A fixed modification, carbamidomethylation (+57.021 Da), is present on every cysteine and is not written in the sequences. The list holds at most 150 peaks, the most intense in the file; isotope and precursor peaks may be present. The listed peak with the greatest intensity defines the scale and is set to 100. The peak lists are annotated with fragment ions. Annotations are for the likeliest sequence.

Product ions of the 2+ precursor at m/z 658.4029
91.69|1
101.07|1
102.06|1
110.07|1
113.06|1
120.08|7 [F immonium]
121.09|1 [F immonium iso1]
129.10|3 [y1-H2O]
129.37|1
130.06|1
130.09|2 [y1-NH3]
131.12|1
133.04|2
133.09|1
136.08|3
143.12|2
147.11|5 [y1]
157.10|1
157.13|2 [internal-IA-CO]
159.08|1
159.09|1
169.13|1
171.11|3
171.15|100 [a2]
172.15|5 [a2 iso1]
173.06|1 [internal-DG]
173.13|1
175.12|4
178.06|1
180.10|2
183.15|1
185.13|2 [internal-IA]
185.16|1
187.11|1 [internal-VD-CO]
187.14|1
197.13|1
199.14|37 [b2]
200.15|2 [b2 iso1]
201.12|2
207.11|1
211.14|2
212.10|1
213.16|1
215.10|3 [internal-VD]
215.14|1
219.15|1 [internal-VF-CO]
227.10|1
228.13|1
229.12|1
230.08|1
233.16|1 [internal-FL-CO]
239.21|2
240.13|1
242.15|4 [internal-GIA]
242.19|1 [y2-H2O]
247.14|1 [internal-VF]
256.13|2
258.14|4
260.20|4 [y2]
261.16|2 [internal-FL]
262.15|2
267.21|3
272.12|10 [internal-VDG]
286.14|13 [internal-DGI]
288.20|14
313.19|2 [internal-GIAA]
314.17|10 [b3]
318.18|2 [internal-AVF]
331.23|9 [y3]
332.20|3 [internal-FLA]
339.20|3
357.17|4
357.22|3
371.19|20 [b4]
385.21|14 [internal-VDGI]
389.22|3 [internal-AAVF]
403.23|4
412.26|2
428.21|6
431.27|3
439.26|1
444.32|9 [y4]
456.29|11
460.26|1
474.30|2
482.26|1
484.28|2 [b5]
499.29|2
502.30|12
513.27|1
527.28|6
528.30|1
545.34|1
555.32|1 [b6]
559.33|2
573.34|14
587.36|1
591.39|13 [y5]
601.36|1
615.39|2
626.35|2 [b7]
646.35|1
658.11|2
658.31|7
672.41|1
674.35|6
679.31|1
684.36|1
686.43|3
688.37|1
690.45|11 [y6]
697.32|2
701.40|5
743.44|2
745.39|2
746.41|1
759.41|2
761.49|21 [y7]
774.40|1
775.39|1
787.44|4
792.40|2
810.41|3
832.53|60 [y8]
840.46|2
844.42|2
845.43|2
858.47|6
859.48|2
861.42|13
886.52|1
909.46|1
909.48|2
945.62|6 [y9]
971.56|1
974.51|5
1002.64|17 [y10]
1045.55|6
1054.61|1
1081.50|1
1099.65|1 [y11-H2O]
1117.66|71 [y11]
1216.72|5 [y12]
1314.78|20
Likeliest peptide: VVDGIAAVFLALK (0.99)
Mods: none | Molecular formula: C63H106N14O16 | Calculated mass: 1314.7911 Da | Error: +0.1 ppm | Matched intensity: 66% | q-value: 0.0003 | Protein match: Vacuolar protein sorting-associated protein 45 homolog (VPS45, O49048) | Protein positions: 166-178 | Protein's organism: Arabidopsis thaliana | Precursor neutral mass: 1314.791 Da | Order not shown by the fragments: none

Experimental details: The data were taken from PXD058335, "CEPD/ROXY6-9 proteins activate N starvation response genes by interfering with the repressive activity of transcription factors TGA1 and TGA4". The sample derives from Arabidopsis thaliana. Proximity labeling (TurboID) was used to identify proteins near the glutaredoxin-like protein ROXY9/CEPD in Arabidopsis roots, to understand how CEPDs activate nitrogen starvation response genes through TGA1/TGA4 transcription factors. Roots from UBQ10:HA2-TurboID-ROXY9 lines (cepd quadruple mutant background) and a UBQ10:HA2-TurboID control line, grown under full-nutrition or full-to-low nitrogen transfer regimes, were biotin-labeled in 4 independent experiments. Experimental condition: strain: Col-0; material: root; treatment: biotin 150 µM, 1 h; extract: streptavidin pull-down of biotinylated proteins. The protein sample was treated with trypsin for digestion. The instrument was Q Exactive HF. Charge deconvolution was applied to those fragments whose charge was readable.